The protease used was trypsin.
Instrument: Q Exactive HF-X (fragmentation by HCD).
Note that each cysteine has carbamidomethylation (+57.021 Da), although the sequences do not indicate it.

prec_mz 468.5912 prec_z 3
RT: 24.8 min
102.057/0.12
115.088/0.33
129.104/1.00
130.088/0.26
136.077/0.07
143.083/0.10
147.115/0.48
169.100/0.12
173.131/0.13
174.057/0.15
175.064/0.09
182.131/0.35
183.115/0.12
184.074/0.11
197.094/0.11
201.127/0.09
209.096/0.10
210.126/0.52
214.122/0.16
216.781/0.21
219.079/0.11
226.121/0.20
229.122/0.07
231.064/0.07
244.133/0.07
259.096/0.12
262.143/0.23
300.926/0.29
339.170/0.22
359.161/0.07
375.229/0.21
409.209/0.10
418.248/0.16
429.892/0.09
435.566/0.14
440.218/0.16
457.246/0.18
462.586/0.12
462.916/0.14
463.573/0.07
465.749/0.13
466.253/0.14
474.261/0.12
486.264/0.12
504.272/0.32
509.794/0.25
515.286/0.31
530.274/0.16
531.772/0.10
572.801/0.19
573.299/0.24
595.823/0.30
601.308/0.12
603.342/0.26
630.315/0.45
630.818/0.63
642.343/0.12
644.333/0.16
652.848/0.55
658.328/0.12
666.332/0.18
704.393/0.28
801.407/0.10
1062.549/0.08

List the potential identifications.
VNKDDKTVELDK - confident

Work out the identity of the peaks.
[(129.10, "y1-H2O"), (652.85, "y11++"), (147.12, "y1"), (504.27, "y4"), (595.82, "y10++"), (704.39, "y6"), (130.09, "y1-NH3"), (603.34, "y5"), (262.14, "y2"), (375.23, "y3"), (457.25, "b4"), (214.12, "b2"), (644.33, "y11-NH3++"), (440.22, "b4-NH3"), (435.57, "y11+++"), (466.25, "y8-NH3++ iso1"), (462.92, "precursor-NH3+++"), (465.75, "y8-NH3++"), (102.06, "imm. E"), (474.26, "y8++"), (462.59, "precursor-H2O+++"), (486.26, "y4-H2O"), (197.09, "b2-NH3"), (531.77, "y9++"), (801.41, "b7"), (1062.55, "y9"), (244.13, "y2-H2O"), (229.12, "b4++"), (359.16, "int(KDD)")]